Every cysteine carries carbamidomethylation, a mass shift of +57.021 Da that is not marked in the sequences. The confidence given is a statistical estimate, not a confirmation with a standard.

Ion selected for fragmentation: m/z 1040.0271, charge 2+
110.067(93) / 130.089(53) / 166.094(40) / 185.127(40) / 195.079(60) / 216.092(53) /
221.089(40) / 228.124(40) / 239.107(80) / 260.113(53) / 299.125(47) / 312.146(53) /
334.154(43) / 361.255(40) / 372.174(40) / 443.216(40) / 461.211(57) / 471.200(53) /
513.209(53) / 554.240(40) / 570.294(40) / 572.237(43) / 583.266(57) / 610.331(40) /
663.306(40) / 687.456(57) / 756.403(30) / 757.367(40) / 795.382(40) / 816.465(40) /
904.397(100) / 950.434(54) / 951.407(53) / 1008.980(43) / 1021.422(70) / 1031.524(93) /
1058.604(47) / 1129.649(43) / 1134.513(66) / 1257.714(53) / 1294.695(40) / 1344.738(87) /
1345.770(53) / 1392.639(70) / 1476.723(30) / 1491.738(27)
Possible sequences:
1. HTTMTYSQALEEVLNTLK, probability 0.99
Elemental formula: C90H147N23O31S
Precursor error: +2.0 ppm
Intensity explained: 52%
Cleavage: one end was not made by the enzyme
Order not fixed by the main ion series: H1-T2, T3-M4, L14-N15, T16-K18
Annotated peaks: 1031.52 [parent-NH3++] | 110.07 [a1] | 1344.74 [y12] | 239.11 [b2] | 1021.42 [b9] | 1392.64 [b12] | 1134.51 [b10] | 687.46 [y6] | 950.43 [b8] | 1257.71 [y11] | 130.09 [y1-NH3] | 471.20 [b4] | 1058.60 [y9] | 572.24 [b5] | 1129.65 [y10] | 361.26 [y3] | 372.17 [int. LEE] | 554.24 [b5-H2O] | 816.47 [y7] | 185.13 [int. AL] | 443.22 [int. ALEE] | 1491.74 [b13]

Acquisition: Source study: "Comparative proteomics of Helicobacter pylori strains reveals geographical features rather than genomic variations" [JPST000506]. The sample: organism: Helicobacter pylori. Digestion protease: trypsin.